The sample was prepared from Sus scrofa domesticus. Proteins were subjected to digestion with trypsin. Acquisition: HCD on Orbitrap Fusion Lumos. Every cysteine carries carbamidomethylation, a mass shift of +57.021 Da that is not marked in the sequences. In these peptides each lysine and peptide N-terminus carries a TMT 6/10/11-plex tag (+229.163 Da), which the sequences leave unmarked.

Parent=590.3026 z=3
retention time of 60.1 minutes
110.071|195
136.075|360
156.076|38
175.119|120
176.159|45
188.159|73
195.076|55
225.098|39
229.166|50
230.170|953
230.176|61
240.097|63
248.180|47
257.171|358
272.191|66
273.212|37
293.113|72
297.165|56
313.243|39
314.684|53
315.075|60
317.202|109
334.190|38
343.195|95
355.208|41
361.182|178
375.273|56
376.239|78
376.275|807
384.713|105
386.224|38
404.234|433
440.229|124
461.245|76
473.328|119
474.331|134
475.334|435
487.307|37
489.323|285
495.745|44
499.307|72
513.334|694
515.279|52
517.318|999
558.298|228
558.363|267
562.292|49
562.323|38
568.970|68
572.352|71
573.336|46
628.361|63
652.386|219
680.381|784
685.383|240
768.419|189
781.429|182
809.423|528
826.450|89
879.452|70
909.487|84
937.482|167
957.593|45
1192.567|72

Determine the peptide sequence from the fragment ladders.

The precursor's neutral mass is 1767.886 Da, given m/z 590.3026 and charge 3+.

y ions in order from the C-terminus, measured from water plus a proton (19.018):
y1 376.275: +357.257 = K(+229.16)
y2 513.334: +137.059 = H
y3 628.361: +115.027 = D
y4 685.383: +57.022 = G
Subtract the last y ion from the whole peptide (MH+): 1083.51 = residues not identified by this step

b fragments, read from the N-terminus, starting with one proton (1.007):
b1 317.202: +316.195 = S with the terminal +229.16
b2 404.234: +87.032 = S
b3 517.318: +113.084 = L/I
b4 680.381: +163.063 = Y
b5 809.423: +129.042 = E
b6 937.482: +128.059 = Q

Joining the ladders at b 937.482 and y 685.383: 147.04 = M(+15.99)

Calculated mass 1767.887 Da; matched peptide SSLYEQM[Oxidation]GDHK. The steps do not tell L from I, so the letters chosen there are not shown by the ladders.

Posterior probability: 0.99
Identified fragments: 110.07 is Imm-H, 136.08 is Imm-Y, 230.17 is whole tag, 257.17 is y_2++, 293.11 is int. YE, 314.68 is y_3++, 317.20 is b_1+, 334.19 is y_4-H2O++, 343.20 is y_4++, 376.24 is a_2+, 376.28 is y_1+, 386.22 is b_2-H2O+, 404.23 is b_2+, 489.32 is a_3+, 499.31 is b_3-H2O+, 513.33 is y_2+, 517.32 is b_3+, 568.97 is prec-CH4SO+++, 628.36 is y_3+, 652.39 is a_4+, 680.38 is b_4+, 685.38 is y_4+, 768.42 is y_5-CH4SO+, 781.43 is a_5+, 809.42 is b_5+, 909.49 is a_6+, 937.48 is b_6+, 1192.57 is b_9-CH4SO+